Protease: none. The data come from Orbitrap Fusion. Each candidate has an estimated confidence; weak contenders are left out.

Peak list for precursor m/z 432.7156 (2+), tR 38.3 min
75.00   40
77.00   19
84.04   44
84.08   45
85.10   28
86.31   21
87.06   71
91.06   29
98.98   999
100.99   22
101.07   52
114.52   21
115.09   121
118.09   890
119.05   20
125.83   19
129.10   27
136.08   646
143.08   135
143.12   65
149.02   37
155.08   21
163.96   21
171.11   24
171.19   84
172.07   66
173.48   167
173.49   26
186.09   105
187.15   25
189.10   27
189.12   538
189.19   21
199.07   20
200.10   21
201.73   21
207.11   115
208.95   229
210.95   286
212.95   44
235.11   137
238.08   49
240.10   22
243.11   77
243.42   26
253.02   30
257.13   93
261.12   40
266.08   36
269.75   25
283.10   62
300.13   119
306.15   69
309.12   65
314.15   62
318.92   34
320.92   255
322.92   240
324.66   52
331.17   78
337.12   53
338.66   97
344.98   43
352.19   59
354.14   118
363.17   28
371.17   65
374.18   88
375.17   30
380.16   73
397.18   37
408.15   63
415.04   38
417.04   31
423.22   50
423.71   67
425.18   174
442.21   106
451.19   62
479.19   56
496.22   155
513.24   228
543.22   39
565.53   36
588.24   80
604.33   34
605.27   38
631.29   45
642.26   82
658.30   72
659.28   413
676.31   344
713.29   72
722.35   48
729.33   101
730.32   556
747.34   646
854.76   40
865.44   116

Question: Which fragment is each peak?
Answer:
immonium Q-NH3: 84.04
immonium N: 87.06
immonium Q: 101.07
a2: 115.09
y1: 118.09
immonium Y: 136.08
b2: 143.08
y2-H2O: 171.11
internal NG: 172.07
internal AN: 186.09
y2: 189.12
internal QA: 200.10
internal AY-CO: 207.11
internal AY: 235.11
b3-NH3: 240.10
internal ANG: 243.11
b3: 257.13
internal NGQ: 300.13
internal AYA: 306.15
b4: 314.15
y3: 352.19
internal QAY: 363.17
internal ANGQ: 371.17
y4: 423.22
parent-H2O++: 423.71
b5-NH3: 425.18
b5: 442.21
b6-NH3: 496.22
b6: 513.24
b7-H2O: 658.30
b7-NH3: 659.28
b7: 676.31
y7: 722.35
b8-H2O: 729.33
b8-NH3: 730.32
b8: 747.34

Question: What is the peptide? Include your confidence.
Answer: {"AANGQAYAV": "99%"}

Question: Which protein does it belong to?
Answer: Pleckstrin homology domain-containing family B member 2 (PLEKHB2, Q96CS7), residues 162 to 170.